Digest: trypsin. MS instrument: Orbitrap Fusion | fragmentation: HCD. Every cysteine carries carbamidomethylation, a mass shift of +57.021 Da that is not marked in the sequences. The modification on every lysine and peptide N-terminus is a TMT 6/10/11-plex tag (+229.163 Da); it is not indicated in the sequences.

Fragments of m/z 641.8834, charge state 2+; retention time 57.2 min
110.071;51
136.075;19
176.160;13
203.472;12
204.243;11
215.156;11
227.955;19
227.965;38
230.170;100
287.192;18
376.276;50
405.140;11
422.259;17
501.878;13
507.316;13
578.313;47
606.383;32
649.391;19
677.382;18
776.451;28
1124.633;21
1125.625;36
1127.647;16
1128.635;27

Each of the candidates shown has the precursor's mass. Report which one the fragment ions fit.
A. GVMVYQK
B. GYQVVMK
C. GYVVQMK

Answer: B
Counting the matched b and y ions gives 2 for A, 7 for B and 4 for C.

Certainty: 99%
Peaks accounted for: y1 at 376.276, y2 at 507.316, y3 at 606.383, b1 at 287.192, b3 at 578.313, b4 at 677.382, b5 at 776.451, a2 at 422.259, a4 at 649.391, imm Y at 136.075, tag ion at 230.170